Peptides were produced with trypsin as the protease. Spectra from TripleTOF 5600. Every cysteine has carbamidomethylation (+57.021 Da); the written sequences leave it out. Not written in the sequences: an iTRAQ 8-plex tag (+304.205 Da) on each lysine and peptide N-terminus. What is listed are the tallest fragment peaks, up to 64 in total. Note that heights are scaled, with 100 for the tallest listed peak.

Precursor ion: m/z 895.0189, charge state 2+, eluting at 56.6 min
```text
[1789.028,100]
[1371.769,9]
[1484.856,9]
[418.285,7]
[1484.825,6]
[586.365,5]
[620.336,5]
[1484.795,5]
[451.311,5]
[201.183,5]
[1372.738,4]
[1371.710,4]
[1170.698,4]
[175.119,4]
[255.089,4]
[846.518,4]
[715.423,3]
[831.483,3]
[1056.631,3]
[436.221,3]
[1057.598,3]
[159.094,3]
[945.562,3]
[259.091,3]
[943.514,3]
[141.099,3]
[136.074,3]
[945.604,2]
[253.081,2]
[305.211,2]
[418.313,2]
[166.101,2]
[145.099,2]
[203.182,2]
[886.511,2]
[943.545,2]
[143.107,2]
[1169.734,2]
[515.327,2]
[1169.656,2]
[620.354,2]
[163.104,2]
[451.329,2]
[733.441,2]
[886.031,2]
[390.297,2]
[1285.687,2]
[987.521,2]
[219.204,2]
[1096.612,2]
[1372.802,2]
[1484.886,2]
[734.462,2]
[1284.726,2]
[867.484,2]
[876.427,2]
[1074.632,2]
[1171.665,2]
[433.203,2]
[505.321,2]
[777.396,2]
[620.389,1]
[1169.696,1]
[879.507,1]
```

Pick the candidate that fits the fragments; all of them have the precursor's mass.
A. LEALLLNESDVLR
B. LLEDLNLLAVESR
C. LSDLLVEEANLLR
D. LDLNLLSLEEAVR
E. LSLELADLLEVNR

LSDLLVEEANLLR, choice C. b and y ions matched to peaks: 3 for A, 2 for B, 14 for C, 2 for D and 4 for E.

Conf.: 99%
Annotation: {"y1": 175.119, "tag ion": 305.211, "a1": 390.297, "b2": 505.321, "y4": 515.327, "y5": 586.365, "b3": 620.354, "y6": 715.423, "b4": 733.441, "b5": 846.518, "precursor-H2O^2+": 886.031, "precursor-NH3^2+": 886.511, "y8": 943.514, "b6": 945.604, "b7-H2O": 1056.631, "b7": 1074.632, "y10": 1169.696, "y11": 1284.726, "b10-NH3": 1371.710, "y12": 1371.769, "b11-NH3": 1484.825, "precursor": 1789.028}